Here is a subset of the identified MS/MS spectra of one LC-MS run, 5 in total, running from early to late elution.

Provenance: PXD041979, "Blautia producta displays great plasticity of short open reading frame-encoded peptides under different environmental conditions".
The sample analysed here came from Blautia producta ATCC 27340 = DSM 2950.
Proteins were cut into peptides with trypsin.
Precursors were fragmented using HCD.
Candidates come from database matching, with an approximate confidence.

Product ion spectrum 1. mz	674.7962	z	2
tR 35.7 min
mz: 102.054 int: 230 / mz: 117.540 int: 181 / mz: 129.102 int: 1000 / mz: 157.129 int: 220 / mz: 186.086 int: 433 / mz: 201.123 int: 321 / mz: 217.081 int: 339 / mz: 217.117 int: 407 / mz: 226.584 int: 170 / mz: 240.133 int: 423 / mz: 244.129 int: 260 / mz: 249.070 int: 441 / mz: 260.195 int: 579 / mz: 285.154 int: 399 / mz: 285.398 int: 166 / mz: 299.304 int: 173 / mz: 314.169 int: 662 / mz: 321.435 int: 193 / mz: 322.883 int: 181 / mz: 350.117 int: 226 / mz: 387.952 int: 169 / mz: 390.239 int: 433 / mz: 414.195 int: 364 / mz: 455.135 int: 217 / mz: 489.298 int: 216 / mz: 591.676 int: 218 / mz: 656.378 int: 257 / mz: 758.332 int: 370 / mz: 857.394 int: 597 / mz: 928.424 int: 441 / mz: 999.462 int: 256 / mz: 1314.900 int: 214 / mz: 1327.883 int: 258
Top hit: KDDAAGEAVAATDD (high, 90%)
Precursor error: -0.9 ppm
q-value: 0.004
Observed mass: 1347.578 Da
Cleavage: one end was not made by the enzyme
Stretches of unproven order: K1-D2, D3-A8
Ion assignments:
mz: 102.054 int: 230 assignment: immonium E / mz: 117.540 int: 181 assignment: ? / mz: 129.102 int: 1000 assignment: ? / mz: 157.129 int: 220 assignment: ? / mz: 186.086 int: 433 assignment: ? / mz: 201.123 int: 321 assignment: ? / mz: 217.081 int: 339 assignment: ? / mz: 217.117 int: 407 assignment: ? / mz: 226.584 int: 170 assignment: ? / mz: 240.133 int: 423 assignment: ? / mz: 244.129 int: 260 assignment: b2 / mz: 249.070 int: 441 assignment: y2 / mz: 260.195 int: 579 assignment: ? / mz: 285.154 int: 399 assignment: ? / mz: 285.398 int: 166 assignment: ? / mz: 299.304 int: 173 assignment: ? / mz: 314.169 int: 662 assignment: ? / mz: 321.435 int: 193 assignment: ? / mz: 322.883 int: 181 assignment: ? / mz: 350.117 int: 226 assignment: y3 / mz: 387.952 int: 169 assignment: ? / mz: 390.239 int: 433 assignment: ? / mz: 414.195 int: 364 assignment: ? / mz: 455.135 int: 217 assignment: ? / mz: 489.298 int: 216 assignment: ? / mz: 591.676 int: 218 assignment: ? / mz: 656.378 int: 257 assignment: ? / mz: 758.332 int: 370 assignment: b8 / mz: 857.394 int: 597 assignment: b9 / mz: 928.424 int: 441 assignment: b10 / mz: 999.462 int: 256 assignment: b11 / mz: 1314.900 int: 214 assignment: ? / mz: 1327.883 int: 258 assignment: ?

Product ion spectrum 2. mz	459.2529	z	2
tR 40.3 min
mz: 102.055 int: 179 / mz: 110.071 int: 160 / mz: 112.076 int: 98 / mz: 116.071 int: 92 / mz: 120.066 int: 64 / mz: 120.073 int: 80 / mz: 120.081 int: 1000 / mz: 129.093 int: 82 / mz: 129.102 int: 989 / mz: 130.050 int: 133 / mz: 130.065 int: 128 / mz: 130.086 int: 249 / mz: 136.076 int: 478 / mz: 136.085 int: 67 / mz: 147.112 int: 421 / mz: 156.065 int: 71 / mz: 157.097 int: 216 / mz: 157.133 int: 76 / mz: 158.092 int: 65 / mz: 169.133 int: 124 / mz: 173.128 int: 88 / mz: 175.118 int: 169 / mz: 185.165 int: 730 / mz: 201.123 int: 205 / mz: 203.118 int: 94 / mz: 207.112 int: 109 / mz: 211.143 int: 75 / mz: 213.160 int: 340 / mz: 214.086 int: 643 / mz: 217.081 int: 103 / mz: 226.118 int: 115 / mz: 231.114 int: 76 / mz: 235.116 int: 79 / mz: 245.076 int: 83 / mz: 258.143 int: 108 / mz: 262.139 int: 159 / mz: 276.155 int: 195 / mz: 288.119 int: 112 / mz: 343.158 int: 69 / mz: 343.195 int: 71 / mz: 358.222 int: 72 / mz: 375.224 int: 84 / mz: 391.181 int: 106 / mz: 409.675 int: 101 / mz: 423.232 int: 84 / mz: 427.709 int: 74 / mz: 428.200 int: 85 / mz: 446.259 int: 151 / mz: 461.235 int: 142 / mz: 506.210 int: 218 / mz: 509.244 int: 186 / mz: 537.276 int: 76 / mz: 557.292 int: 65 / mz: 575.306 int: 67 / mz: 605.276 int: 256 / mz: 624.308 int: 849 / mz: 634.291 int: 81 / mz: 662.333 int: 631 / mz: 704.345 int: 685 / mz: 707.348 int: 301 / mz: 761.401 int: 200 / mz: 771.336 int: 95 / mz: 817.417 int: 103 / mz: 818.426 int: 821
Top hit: VGVSEALDK (very high, 99%)
Precursor error: +5.1 ppm
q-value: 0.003
Observed mass: 916.491 Da
Cleavage: one end was not made by the enzyme
Stretches of unproven order: none
Ion assignments:
mz: 102.055 int: 179 assignment: immonium E / mz: 110.071 int: 160 assignment: ? / mz: 112.076 int: 98 assignment: ? / mz: 116.071 int: 92 assignment: ? / mz: 120.066 int: 64 assignment: ? / mz: 120.073 int: 80 assignment: ? / mz: 120.081 int: 1000 assignment: ? / mz: 129.093 int: 82 assignment: ? / mz: 129.102 int: 989 assignment: a2 / mz: 130.050 int: 133 assignment: ? / mz: 130.065 int: 128 assignment: ? / mz: 130.086 int: 249 assignment: y1-NH3 / mz: 136.076 int: 478 assignment: ? / mz: 136.085 int: 67 assignment: ? / mz: 147.112 int: 421 assignment: y1 / mz: 156.065 int: 71 assignment: ? / mz: 157.097 int: 216 assignment: b2 / mz: 157.133 int: 76 assignment: ? / mz: 158.092 int: 65 assignment: ? / mz: 169.133 int: 124 assignment: ? / mz: 173.128 int: 88 assignment: ? / mz: 175.118 int: 169 assignment: ? / mz: 185.165 int: 730 assignment: ? / mz: 201.123 int: 205 assignment: ? / mz: 203.118 int: 94 assignment: ? / mz: 207.112 int: 109 assignment: ? / mz: 211.143 int: 75 assignment: ? / mz: 213.160 int: 340 assignment: ? / mz: 214.086 int: 643 assignment: ? / mz: 217.081 int: 103 assignment: ? / mz: 226.118 int: 115 assignment: ? / mz: 231.114 int: 76 assignment: ? / mz: 235.116 int: 79 assignment: ? / mz: 245.076 int: 83 assignment: ? / mz: 258.143 int: 108 assignment: ? / mz: 262.139 int: 159 assignment: y2 / mz: 276.155 int: 195 assignment: ? / mz: 288.119 int: 112 assignment: internal-SEA / mz: 343.158 int: 69 assignment: ? / mz: 343.195 int: 71 assignment: b4 / mz: 358.222 int: 72 assignment: ? / mz: 375.224 int: 84 assignment: y3 / mz: 391.181 int: 106 assignment: ? / mz: 409.675 int: 101 assignment: ? / mz: 423.232 int: 84 assignment: ? / mz: 427.709 int: 74 assignment: ? / mz: 428.200 int: 85 assignment: ? / mz: 446.259 int: 151 assignment: y4 / mz: 461.235 int: 142 assignment: ? / mz: 506.210 int: 218 assignment: ? / mz: 509.244 int: 186 assignment: ? / mz: 537.276 int: 76 assignment: ? / mz: 557.292 int: 65 assignment: y5-H2O / mz: 575.306 int: 67 assignment: y5 / mz: 605.276 int: 256 assignment: ? / mz: 624.308 int: 849 assignment: ? / mz: 634.291 int: 81 assignment: ? / mz: 662.333 int: 631 assignment: y6 / mz: 704.345 int: 685 assignment: ? / mz: 707.348 int: 301 assignment: ? / mz: 761.401 int: 200 assignment: y7 / mz: 771.336 int: 95 assignment: ? / mz: 817.417 int: 103 assignment: ? / mz: 818.426 int: 821 assignment: y8

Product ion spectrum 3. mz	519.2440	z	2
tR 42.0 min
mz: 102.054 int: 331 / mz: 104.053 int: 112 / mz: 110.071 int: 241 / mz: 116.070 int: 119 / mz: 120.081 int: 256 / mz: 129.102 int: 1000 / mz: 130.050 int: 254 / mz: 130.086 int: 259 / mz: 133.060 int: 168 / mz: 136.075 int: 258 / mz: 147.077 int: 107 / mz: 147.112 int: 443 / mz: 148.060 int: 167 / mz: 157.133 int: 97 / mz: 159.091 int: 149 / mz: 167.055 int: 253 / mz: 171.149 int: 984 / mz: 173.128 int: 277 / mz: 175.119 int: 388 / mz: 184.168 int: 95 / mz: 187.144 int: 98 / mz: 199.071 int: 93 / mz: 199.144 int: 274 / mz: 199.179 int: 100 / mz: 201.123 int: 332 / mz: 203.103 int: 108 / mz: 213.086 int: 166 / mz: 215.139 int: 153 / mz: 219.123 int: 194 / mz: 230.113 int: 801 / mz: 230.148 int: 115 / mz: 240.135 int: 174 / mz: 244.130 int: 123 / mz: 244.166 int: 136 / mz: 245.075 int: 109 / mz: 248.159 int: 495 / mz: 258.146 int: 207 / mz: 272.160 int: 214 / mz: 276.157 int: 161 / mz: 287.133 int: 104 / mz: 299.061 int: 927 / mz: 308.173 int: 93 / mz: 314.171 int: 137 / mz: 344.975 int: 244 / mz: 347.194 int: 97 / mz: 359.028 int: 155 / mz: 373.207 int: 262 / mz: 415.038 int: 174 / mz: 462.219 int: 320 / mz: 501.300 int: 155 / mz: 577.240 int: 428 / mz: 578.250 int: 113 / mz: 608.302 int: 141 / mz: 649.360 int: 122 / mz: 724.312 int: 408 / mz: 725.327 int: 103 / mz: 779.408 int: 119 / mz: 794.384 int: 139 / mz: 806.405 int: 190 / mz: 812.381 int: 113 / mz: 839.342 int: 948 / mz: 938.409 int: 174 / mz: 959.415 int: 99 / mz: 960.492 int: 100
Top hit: VVDFN[Deamidated]GEEK (very high, 99%)
Precursor error: +2.1 ppm
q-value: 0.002
Observed mass: 1036.473 Da
Stretches of unproven order: F4-N5, G6-E7
Ion assignments:
mz: 102.054 int: 331 assignment: immonium E / mz: 104.053 int: 112 assignment: ? / mz: 110.071 int: 241 assignment: ? / mz: 116.070 int: 119 assignment: ? / mz: 120.081 int: 256 assignment: immonium F / mz: 129.102 int: 1000 assignment: y1-H2O / mz: 130.050 int: 254 assignment: ? / mz: 130.086 int: 259 assignment: y1-NH3 / mz: 133.060 int: 168 assignment: ? / mz: 136.075 int: 258 assignment: ? / mz: 147.077 int: 107 assignment: ? / mz: 147.112 int: 443 assignment: y1 / mz: 148.060 int: 167 assignment: ? / mz: 157.133 int: 97 assignment: ? / mz: 159.091 int: 149 assignment: ? / mz: 167.055 int: 253 assignment: ? / mz: 171.149 int: 984 assignment: a2 / mz: 173.128 int: 277 assignment: ? / mz: 175.119 int: 388 assignment: ? / mz: 184.168 int: 95 assignment: ? / mz: 187.144 int: 98 assignment: ? / mz: 199.071 int: 93 assignment: ? / mz: 199.144 int: 274 assignment: b2 / mz: 199.179 int: 100 assignment: ? / mz: 201.123 int: 332 assignment: ? / mz: 203.103 int: 108 assignment: ? / mz: 213.086 int: 166 assignment: ? / mz: 215.139 int: 153 assignment: ? / mz: 219.123 int: 194 assignment: ? / mz: 230.113 int: 801 assignment: ? / mz: 230.148 int: 115 assignment: ? / mz: 240.135 int: 174 assignment: ? / mz: 244.130 int: 123 assignment: ? / mz: 244.166 int: 136 assignment: ? / mz: 245.075 int: 109 assignment: ? / mz: 248.159 int: 495 assignment: ? / mz: 258.146 int: 207 assignment: y2-H2O / mz: 272.160 int: 214 assignment: ? / mz: 276.157 int: 161 assignment: y2 / mz: 287.133 int: 104 assignment: ? / mz: 299.061 int: 927 assignment: ? / mz: 308.173 int: 93 assignment: ? / mz: 314.171 int: 137 assignment: b3 / mz: 344.975 int: 244 assignment: ? / mz: 347.194 int: 97 assignment: ? / mz: 359.028 int: 155 assignment: ? / mz: 373.207 int: 262 assignment: ? / mz: 415.038 int: 174 assignment: ? / mz: 462.219 int: 320 assignment: y4 / mz: 501.300 int: 155 assignment: ? / mz: 577.240 int: 428 assignment: ? / mz: 578.250 int: 113 assignment: ? / mz: 608.302 int: 141 assignment: ? / mz: 649.360 int: 122 assignment: ? / mz: 724.312 int: 408 assignment: y6 / mz: 725.327 int: 103 assignment: ? / mz: 779.408 int: 119 assignment: ? / mz: 794.384 int: 139 assignment: ? / mz: 806.405 int: 190 assignment: ? / mz: 812.381 int: 113 assignment: ? / mz: 839.342 int: 948 assignment: y7 / mz: 938.409 int: 174 assignment: y8 / mz: 959.415 int: 99 assignment: ? / mz: 960.492 int: 100 assignment: ?

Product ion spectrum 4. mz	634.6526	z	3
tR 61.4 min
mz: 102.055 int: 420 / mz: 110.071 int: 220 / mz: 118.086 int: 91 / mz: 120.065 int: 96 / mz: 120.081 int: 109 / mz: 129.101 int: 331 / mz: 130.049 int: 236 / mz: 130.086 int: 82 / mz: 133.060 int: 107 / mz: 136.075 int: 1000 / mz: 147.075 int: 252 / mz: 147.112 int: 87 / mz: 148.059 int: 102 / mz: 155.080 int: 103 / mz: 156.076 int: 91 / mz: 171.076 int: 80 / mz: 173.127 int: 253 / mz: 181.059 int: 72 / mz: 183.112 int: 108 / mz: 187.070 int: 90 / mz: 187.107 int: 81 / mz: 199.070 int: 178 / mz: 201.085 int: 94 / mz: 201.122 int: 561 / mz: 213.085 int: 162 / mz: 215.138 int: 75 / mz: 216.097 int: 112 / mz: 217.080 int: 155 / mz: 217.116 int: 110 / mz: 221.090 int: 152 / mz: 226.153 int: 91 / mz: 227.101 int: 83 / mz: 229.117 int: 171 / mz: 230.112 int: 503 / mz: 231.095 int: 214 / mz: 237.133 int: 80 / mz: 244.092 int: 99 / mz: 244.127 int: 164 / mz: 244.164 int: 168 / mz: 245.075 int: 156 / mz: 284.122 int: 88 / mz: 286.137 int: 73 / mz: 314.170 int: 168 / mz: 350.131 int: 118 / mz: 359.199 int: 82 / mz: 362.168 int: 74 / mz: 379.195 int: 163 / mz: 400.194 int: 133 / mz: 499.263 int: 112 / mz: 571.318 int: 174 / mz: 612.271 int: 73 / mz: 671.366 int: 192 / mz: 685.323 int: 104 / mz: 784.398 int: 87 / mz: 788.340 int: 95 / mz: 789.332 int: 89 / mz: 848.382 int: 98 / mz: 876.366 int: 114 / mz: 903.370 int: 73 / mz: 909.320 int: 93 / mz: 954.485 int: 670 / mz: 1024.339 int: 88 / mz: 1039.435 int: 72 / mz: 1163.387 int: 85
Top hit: YGEVYVHVPGEPTQTPK via the M+1 peak (very high, 99%)
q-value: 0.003
Observed mass: 1900.936 Da (M+1 peak)
Stretches of unproven order: Y1-G2, V4-Y5, V6-H7, P9-E11, P12-T15
Ion assignments:
mz: 102.055 int: 420 assignment: immonium E / mz: 110.071 int: 220 assignment: immonium H / mz: 118.086 int: 91 assignment: ? / mz: 120.065 int: 96 assignment: ? / mz: 120.081 int: 109 assignment: ? / mz: 129.101 int: 331 assignment: y1-H2O / mz: 130.049 int: 236 assignment: ? / mz: 130.086 int: 82 assignment: y1-NH3 / mz: 133.060 int: 107 assignment: ? / mz: 136.075 int: 1000 assignment: immonium Y / mz: 147.075 int: 252 assignment: ? / mz: 147.112 int: 87 assignment: y1 / mz: 148.059 int: 102 assignment: ? / mz: 155.080 int: 103 assignment: ? / mz: 156.076 int: 91 assignment: ? / mz: 171.076 int: 80 assignment: ? / mz: 173.127 int: 253 assignment: ? / mz: 181.059 int: 72 assignment: ? / mz: 183.112 int: 108 assignment: ? / mz: 187.070 int: 90 assignment: ? / mz: 187.107 int: 81 assignment: ? / mz: 199.070 int: 178 assignment: ? / mz: 201.085 int: 94 assignment: ? / mz: 201.122 int: 561 assignment: ? / mz: 213.085 int: 162 assignment: ? / mz: 215.138 int: 75 assignment: ? / mz: 216.097 int: 112 assignment: ? / mz: 217.080 int: 155 assignment: ? / mz: 217.116 int: 110 assignment: ? / mz: 221.090 int: 152 assignment: b2 / mz: 226.153 int: 91 assignment: y2-H2O / mz: 227.101 int: 83 assignment: ? / mz: 229.117 int: 171 assignment: ? / mz: 230.112 int: 503 assignment: ? / mz: 231.095 int: 214 assignment: ? / mz: 237.133 int: 80 assignment: ? / mz: 244.092 int: 99 assignment: ? / mz: 244.127 int: 164 assignment: ? / mz: 244.164 int: 168 assignment: y2 / mz: 245.075 int: 156 assignment: ? / mz: 284.122 int: 88 assignment: internal-PGE / mz: 286.137 int: 73 assignment: internal-GEV / mz: 314.170 int: 168 assignment: ? / mz: 350.131 int: 118 assignment: b3 / mz: 359.199 int: 82 assignment: ? / mz: 362.168 int: 74 assignment: ? / mz: 379.195 int: 163 assignment: ? / mz: 400.194 int: 133 assignment: internal-YVH / mz: 499.263 int: 112 assignment: internal-VYVH / mz: 571.318 int: 174 assignment: ? / mz: 612.271 int: 73 assignment: b5 / mz: 671.366 int: 192 assignment: y6 / mz: 685.323 int: 104 assignment: ? / mz: 784.398 int: 87 assignment: ? / mz: 788.340 int: 95 assignment: ? / mz: 789.332 int: 89 assignment: ? / mz: 848.382 int: 98 assignment: b7 / mz: 876.366 int: 114 assignment: ? / mz: 903.370 int: 73 assignment: ? / mz: 909.320 int: 93 assignment: ? / mz: 954.485 int: 670 assignment: y9 / mz: 1024.339 int: 88 assignment: ? / mz: 1039.435 int: 72 assignment: ? / mz: 1163.387 int: 85 assignment: ?

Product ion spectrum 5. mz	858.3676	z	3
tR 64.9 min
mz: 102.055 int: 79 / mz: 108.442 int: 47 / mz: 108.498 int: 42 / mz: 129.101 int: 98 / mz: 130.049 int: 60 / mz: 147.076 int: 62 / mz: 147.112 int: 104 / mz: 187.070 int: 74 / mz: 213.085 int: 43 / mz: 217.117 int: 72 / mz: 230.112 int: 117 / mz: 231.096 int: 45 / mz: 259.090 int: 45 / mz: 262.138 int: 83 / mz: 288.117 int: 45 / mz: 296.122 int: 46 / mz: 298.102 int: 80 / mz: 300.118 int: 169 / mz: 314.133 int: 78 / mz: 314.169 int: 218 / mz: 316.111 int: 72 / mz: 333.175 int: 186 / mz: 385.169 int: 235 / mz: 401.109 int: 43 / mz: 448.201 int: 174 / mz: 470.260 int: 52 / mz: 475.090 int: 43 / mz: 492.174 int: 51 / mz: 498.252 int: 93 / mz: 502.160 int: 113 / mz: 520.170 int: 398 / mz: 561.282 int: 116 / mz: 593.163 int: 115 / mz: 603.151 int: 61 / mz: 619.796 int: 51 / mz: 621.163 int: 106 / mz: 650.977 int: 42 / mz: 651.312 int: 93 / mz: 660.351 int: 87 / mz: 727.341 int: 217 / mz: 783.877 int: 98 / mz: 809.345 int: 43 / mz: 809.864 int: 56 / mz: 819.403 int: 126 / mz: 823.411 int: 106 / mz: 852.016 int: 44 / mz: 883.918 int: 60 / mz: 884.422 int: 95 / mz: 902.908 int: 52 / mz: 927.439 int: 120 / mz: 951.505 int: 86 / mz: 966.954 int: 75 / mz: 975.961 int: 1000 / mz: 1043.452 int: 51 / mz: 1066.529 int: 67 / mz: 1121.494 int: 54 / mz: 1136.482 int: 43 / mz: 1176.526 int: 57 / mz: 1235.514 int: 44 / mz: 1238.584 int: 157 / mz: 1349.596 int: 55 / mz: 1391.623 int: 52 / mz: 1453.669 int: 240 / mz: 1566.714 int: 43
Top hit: TCEGECPSEAISQGDDKYVIDADK (high, 85%); else anything else (very low, 15%)
Observed mass: 2572.081 Da
Ion assignments:
mz: 102.055 int: 79 assignment: immonium E / mz: 108.442 int: 47 assignment: ? / mz: 108.498 int: 42 assignment: ? / mz: 129.101 int: 98 assignment: y1-H2O / mz: 130.049 int: 60 assignment: ? / mz: 147.076 int: 62 assignment: ? / mz: 147.112 int: 104 assignment: y1 / mz: 187.070 int: 74 assignment: internal-EG / mz: 213.085 int: 43 assignment: ? / mz: 217.117 int: 72 assignment: ? / mz: 230.112 int: 117 assignment: ? / mz: 231.096 int: 45 assignment: ? / mz: 259.090 int: 45 assignment: ? / mz: 262.138 int: 83 assignment: y2 / mz: 288.117 int: 45 assignment: internal-SEA / mz: 296.122 int: 46 assignment: internal-PSE-H2O / mz: 298.102 int: 80 assignment: internal-EGE-H2O / mz: 300.118 int: 169 assignment: ? / mz: 314.133 int: 78 assignment: internal-PSE / mz: 314.169 int: 218 assignment: internal-EAI / mz: 316.111 int: 72 assignment: internal-EGE / mz: 333.175 int: 186 assignment: y3 / mz: 385.169 int: 235 assignment: internal-PSEA / mz: 401.109 int: 43 assignment: ? / mz: 448.201 int: 174 assignment: y4 / mz: 470.260 int: 52 assignment: ? / mz: 475.090 int: 43 assignment: ? / mz: 492.174 int: 51 assignment: a5 / mz: 498.252 int: 93 assignment: internal-PSEAI / mz: 502.160 int: 113 assignment: b5-H2O / mz: 520.170 int: 398 assignment: b5 / mz: 561.282 int: 116 assignment: y5 / mz: 593.163 int: 115 assignment: ? / mz: 603.151 int: 61 assignment: ? / mz: 619.796 int: 51 assignment: y11++ / mz: 621.163 int: 106 assignment: ? / mz: 650.977 int: 42 assignment: ? / mz: 651.312 int: 93 assignment: ? / mz: 660.351 int: 87 assignment: y6 / mz: 727.341 int: 217 assignment: y13++ / mz: 783.877 int: 98 assignment: y14++ / mz: 809.345 int: 43 assignment: ? / mz: 809.864 int: 56 assignment: ? / mz: 819.403 int: 126 assignment: y15++ / mz: 823.411 int: 106 assignment: y7 / mz: 852.016 int: 44 assignment: ? / mz: 883.918 int: 60 assignment: y16++ / mz: 884.422 int: 95 assignment: y16++ iso1 / mz: 902.908 int: 52 assignment: ? / mz: 927.439 int: 120 assignment: y17++ / mz: 951.505 int: 86 assignment: y8 / mz: 966.954 int: 75 assignment: y18-H2O++ / mz: 975.961 int: 1000 assignment: y18++ / mz: 1043.452 int: 51 assignment: ? / mz: 1066.529 int: 67 assignment: y9 / mz: 1121.494 int: 54 assignment: ? / mz: 1136.482 int: 43 assignment: ? / mz: 1176.526 int: 57 assignment: ? / mz: 1235.514 int: 44 assignment: ? / mz: 1238.584 int: 157 assignment: y11 / mz: 1349.596 int: 55 assignment: y12-NH3 / mz: 1391.623 int: 52 assignment: ? / mz: 1453.669 int: 240 assignment: y13 / mz: 1566.714 int: 43 assignment: ?